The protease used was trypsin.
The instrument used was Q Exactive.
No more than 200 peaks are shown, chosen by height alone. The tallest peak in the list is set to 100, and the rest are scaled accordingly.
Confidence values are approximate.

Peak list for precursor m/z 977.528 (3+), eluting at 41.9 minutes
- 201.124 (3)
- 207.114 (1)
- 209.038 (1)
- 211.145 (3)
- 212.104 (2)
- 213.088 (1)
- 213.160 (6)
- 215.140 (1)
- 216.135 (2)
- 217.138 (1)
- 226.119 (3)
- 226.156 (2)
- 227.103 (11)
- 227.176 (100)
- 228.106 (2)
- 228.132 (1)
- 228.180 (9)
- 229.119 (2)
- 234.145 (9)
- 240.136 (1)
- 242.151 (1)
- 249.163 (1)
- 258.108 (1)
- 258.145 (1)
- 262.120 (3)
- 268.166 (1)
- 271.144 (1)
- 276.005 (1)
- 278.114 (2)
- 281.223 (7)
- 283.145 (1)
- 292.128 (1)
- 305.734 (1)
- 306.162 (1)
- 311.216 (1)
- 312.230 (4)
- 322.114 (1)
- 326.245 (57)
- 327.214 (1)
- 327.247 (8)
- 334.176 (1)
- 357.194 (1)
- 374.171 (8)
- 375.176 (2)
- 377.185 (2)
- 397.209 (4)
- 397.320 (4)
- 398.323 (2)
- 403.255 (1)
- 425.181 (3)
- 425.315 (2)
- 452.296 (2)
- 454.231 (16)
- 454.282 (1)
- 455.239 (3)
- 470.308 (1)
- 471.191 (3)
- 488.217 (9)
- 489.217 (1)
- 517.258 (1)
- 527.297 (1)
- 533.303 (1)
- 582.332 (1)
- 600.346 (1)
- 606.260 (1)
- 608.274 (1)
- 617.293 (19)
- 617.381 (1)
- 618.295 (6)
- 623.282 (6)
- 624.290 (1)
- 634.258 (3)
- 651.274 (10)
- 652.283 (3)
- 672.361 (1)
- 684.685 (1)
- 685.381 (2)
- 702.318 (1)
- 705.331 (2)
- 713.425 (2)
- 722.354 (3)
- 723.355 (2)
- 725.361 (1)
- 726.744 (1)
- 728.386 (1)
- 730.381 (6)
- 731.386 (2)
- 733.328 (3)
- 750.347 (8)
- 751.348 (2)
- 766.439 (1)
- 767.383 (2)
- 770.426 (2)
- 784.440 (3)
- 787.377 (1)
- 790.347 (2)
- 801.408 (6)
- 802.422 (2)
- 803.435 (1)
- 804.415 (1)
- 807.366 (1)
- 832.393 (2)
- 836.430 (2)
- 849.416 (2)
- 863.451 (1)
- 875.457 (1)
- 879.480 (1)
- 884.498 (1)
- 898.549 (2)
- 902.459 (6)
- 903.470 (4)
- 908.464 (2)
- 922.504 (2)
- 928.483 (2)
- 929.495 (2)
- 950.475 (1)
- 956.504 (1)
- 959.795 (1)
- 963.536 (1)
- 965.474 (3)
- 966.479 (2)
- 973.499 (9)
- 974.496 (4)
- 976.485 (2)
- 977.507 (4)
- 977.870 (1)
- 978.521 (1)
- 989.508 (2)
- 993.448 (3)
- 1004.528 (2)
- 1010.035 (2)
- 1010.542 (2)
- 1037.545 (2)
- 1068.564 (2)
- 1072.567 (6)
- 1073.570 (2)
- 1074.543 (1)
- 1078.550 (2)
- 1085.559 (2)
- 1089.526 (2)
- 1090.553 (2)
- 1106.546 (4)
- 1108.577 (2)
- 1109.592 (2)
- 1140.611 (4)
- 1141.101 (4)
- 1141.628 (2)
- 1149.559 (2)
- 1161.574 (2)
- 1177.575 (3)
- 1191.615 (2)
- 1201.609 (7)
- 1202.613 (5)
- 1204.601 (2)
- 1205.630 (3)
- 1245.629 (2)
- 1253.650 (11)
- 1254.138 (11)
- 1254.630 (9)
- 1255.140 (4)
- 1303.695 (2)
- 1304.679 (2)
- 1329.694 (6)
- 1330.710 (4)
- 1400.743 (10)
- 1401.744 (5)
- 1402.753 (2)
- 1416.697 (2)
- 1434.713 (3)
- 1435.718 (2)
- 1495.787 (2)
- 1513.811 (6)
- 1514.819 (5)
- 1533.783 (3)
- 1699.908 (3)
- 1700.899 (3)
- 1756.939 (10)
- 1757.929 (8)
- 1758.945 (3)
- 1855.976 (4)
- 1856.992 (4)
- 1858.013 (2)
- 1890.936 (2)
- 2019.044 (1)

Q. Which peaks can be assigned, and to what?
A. int. EV-CO 201.124; int. IV 213.160; y2-H2O 216.135; int. PE 227.103; b2 227.176; int. PE M+1 228.106; b2 M+1 228.180; int. EV 229.119; y2 234.145; int. KE-H2O 240.136; int. KE 258.145; int. FN 262.120; int. NY 278.114; int. IVV 312.230; b3 326.245; b3 M+1 327.247; int. IYG 334.176; int. GWL 357.194; int. PEF 374.171; int. PEF M+1 375.176; int. NYV 377.185; y3 397.209; a4 397.320; a4 M+1 398.323; int. FNY 425.181; b4 425.315; y4 454.231; int. YGYS 471.191; int. PEFN 488.217; int. PEFN M+1 489.217; y5 617.293; y5 M+1 618.295; int. PEFNY 651.274; int. PEFNY M+1 652.283; y6 730.381; y6 M+1 731.386; int. PEFNYV 750.347; int. PEFNYV M+1 751.348; y7 801.408; y8 902.459; y8 M+1 903.470; y17²⁺ 928.483; y9 973.499; y9 M+1 974.496; y18²⁺ 1010.035; y18²⁺ M+1 1010.542; y10 1072.567; y10 M+1 1073.570; y20²⁺ 1140.611; y11 1201.609; y11 M+1 1202.613; y22²⁺ 1253.650; y12 1329.694; y13 1400.743; y13 M+1 1401.744; y13 M+2 1402.753; y14-H2O 1495.787; y14 1513.811; y14 M+1 1514.819; y15 1699.908; y15 M+1 1700.899; y16 1756.939; y16 M+1 1757.929; y16 M+2 1758.945; y17 1855.976; y17 M+1 1856.992; y18 2019.044

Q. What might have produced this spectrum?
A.
1. LIVVPEFNYVGWLAKEVATAIYGYSK (confidence 99%)

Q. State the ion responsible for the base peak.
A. m/z 227.176, ion b2, the first 2 residues (LI), charge 1+.

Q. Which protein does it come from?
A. Pyruvate:ferredoxin oxidoreductase alpha subunit (forA, A0A0K2G835), residues 361 to 386.

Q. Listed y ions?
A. y2, y3, y4, y5, y6, y7, y8, y9, y10, y11, y12, y13, y14, y15, y16, y17, y18, y20 and y22.

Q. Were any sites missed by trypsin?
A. Yes; the enzyme missed 1, after K15.